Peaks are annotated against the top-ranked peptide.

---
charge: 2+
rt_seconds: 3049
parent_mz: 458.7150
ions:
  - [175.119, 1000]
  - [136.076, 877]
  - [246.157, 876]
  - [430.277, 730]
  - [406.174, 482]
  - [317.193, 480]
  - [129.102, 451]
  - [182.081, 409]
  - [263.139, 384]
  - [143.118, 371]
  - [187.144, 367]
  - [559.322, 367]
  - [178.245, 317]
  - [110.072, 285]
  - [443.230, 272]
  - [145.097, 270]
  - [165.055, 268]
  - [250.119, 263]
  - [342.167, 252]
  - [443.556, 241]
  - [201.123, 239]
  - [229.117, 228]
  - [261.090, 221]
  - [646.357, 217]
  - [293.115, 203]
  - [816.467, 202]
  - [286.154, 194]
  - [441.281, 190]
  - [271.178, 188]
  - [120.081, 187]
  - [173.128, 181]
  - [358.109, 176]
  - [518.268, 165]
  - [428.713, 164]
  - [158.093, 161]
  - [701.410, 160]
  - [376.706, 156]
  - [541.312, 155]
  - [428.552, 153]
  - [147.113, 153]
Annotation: y1+ (175.119) | y2+ (246.157) | y3+ (317.193) | y4+ (430.277) | y5+ (559.322) | b3+ (358.109) | y1-NH3+ (158.093) | y5-H2O+ (541.312)
Rank 1: (-17.03)-QDMELAAR
Posterior probability: 99%
Elemental formula: C37H61N11O14S
Error: +3.7 ppm
Matched intensity: 31%
Observed mass: 915.415 Da
Order taken from the database: Q1-M3

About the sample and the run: Taxonomy: Moorella thermoacetica ATCC 39073. For digestion, trypsin was used. The instrument was Orbitrap Fusion Lumos, and the fragmentation method was HCD.